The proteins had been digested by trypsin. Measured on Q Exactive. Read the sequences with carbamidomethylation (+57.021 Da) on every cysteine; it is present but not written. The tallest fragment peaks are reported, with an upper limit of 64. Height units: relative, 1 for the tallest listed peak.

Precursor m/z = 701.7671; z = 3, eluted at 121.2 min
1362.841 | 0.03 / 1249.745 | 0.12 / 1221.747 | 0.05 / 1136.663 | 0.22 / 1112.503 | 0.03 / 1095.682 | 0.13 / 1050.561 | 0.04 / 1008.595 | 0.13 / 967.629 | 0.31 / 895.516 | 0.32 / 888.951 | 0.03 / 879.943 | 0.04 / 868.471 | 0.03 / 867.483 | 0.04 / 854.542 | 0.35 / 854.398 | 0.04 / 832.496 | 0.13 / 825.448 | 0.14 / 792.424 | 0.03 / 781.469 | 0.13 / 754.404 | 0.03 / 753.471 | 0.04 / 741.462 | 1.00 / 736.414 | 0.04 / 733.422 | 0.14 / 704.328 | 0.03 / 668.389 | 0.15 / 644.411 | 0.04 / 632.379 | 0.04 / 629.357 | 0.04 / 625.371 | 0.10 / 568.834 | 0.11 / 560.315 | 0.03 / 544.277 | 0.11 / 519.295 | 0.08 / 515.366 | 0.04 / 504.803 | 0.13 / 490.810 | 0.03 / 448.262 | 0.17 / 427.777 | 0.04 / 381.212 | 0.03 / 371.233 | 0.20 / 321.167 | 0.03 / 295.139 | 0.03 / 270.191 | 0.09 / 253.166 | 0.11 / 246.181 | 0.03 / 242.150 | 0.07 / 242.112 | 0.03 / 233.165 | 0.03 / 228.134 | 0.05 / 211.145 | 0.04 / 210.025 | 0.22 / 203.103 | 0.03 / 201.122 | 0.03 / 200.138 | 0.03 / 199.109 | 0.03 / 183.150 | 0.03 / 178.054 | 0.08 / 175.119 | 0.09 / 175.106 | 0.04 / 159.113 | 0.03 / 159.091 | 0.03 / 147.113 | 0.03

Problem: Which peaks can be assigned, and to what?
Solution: 175.119: y1, 515.366: y4, 644.411: y5, 741.462: y6, 371.233: y6++, 854.542: y7, 427.777: y7++, 967.629: y8, 1095.682: y9, 270.191: b2, 668.389: b6, 781.469: b7, 895.516: b8, 448.262: b8++, 1008.595: b9, 504.803: b9++, 1136.663: b10, 568.834: b10++, 1249.745: b11, 625.371: b11++, 1362.841: b12, 253.166: b2-NH3, 560.315: b10-NH3++, 1221.747: a11, 183.150: internal LP-CO, 200.138: internal IN-CO, 211.145: internal LP, 228.134: internal IN, 242.150: internal LQ

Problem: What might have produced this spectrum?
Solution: IRPPGFINLQILPELVKR, 99%

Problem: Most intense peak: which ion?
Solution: The peak at m/z 741.462 belongs to y6, i.e. the last 6 residues (PELVKR), charge 1+.